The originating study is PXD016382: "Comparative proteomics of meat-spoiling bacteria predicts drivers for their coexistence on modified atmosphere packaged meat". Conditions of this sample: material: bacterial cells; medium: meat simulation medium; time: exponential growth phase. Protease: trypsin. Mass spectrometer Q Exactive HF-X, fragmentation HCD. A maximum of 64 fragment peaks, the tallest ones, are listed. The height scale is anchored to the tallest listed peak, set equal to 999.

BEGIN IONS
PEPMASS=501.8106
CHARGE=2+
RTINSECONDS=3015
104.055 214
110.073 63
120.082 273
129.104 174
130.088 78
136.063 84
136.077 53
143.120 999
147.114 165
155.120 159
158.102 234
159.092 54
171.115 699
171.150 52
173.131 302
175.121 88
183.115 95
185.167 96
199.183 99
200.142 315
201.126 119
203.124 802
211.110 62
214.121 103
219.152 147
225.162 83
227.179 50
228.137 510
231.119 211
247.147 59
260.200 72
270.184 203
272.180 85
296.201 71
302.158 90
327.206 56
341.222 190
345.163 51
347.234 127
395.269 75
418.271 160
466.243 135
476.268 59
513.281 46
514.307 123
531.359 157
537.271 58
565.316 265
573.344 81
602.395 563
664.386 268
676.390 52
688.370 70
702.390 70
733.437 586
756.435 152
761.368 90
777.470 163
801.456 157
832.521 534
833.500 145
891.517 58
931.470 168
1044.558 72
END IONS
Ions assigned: y1+ +K 147.114, y2+ +L 260.200, y3+ +S 347.234, y4+ +A 418.271, y5+ +I 531.359, y6+ +A 602.395, y7+ +M 733.437, b2+ +AV 171.115, b3+ +V 270.184, y1-H2O+ 129.104, y1-NH3+ 130.088, a2+ 143.120, internal-VMA 302.158, imm. M 104.055
Best candidate: AVVMAIASLK
Match probability: 99%
Could also be: none
Modified residues: none
Chemical formula: C45H83N11O12S
Precursor error: +12.3 ppm
Share of listed intensity explained: 37%
Bonds covered: 8 of 9
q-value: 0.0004
Observed mass: 1001.607 Da
Order not fixed by the main ion series: A1-V2